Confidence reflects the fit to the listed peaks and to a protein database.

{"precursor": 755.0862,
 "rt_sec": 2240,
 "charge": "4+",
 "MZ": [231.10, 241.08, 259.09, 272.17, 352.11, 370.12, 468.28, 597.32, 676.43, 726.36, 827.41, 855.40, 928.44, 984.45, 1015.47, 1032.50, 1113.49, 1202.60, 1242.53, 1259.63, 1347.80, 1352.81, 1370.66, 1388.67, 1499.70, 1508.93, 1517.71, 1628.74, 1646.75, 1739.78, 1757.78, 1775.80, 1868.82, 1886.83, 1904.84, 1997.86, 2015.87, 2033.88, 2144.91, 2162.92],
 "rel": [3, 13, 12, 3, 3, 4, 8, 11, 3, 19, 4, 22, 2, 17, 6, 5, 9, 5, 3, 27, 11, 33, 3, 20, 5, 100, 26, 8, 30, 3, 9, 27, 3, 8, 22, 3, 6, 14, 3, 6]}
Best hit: (+304.21)-YEEEEEEEEEEGGISTQQC(+57.02)RPR
Probability: 0.99
Error: -0.3 ppm
Explained intensity: 69%
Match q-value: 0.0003
Source protein: Prickle planar cell polarity protein 2 (Prickle2, A0ABK0LLG8)
Precursor neutral mass: 3016.316 Da
Order not shown by the fragments: G13-I14, S15-R20, P21-R22
Fragment assignments: 272.17 (y2), 1032.50 (y8), 1202.60 (y10), 1259.63 (y11), 1388.67 (y12), 1517.71 (y13), 1646.75 (y14), 1775.80 (y15), 1904.84 (y16), 2033.88 (y17), 2162.92 (y18), 468.28 (b1), 597.32 (b2), 726.36 (b3), 855.40 (b4), 984.45 (b5), 1113.49 (b6), 1242.53 (b7), 928.44 (y7-NH3), 1015.47 (y8-NH3), 1370.66 (y12-H2O), 1499.70 (y13-H2O), 1628.74 (y14-H2O), 1757.78 (y15-H2O), 1886.83 (y16-H2O), 2015.87 (y17-H2O), 2144.91 (y18-H2O), 827.41 (a4), 231.10 (internal EE-CO), 241.08 (internal EE-H2O), 259.09 (internal EE)

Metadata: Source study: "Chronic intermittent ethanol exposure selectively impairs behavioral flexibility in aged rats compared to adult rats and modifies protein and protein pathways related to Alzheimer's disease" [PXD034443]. The material is from Rattus norvegicus. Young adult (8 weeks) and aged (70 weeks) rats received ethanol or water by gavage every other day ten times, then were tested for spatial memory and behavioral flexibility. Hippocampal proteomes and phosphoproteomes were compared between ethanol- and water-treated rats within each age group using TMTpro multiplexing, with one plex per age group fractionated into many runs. The sample: material: hippocampus; time: young adult (8 weeks old at start); tmt mix: ethanol gavage and water gavage rats; fraction: 18. Peptides were produced with trypsin as the protease. Measurements were performed with Q Exactive HF as the instrument.